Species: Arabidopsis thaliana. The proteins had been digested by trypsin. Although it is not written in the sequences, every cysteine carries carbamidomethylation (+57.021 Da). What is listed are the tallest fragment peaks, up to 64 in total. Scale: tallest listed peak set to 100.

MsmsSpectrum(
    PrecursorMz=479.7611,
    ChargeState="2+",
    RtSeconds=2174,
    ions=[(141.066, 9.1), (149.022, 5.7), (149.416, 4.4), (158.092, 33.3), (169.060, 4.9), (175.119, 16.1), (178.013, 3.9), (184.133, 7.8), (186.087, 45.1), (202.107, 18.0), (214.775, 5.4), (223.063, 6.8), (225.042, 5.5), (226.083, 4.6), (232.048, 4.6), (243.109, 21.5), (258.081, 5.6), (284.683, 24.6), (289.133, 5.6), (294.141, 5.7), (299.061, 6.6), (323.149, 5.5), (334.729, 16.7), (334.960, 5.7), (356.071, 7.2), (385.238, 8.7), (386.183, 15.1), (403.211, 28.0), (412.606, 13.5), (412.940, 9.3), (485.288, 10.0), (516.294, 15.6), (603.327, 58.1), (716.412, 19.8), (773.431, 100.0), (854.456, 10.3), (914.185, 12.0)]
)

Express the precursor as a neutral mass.
It is 957.508 Da, since (m/z − 1.00728) × 2 gives that value.

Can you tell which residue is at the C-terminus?
Residue: arginine (R).

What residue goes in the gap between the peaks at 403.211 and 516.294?
The two peaks differ by 113.083; this matches leucine or isoleucine (L/I), residue mass 113.084.

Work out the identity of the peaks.
y1 +R 175.119
y3 +PM 403.211
y4 +L 516.294
y5 +S 603.327
y6 +L 716.412
y7 +G 773.431
b2 +NA 186.087
b3 +G 243.109
y2-NH3 289.133
y3-NH3 386.183
b2-NH3 169.060
b3-NH3 226.083
a2 158.092

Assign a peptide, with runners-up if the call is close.
NAGLSLPMR
Posterior probability: 0.99
Other candidates: n/a

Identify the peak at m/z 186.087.
At m/z 186.087: b2, corresponding to the first 2 residues (NA), charge 1+.

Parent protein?
(thale cress) hypothetical protein (AT9943_LOCUS8009, A0A7G2E9Y3), residues 5 to 13; it is shared, with other genes numbering 1.

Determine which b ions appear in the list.
b2 and b3.

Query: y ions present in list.
y1, y3, y4, y5, y6 and y7.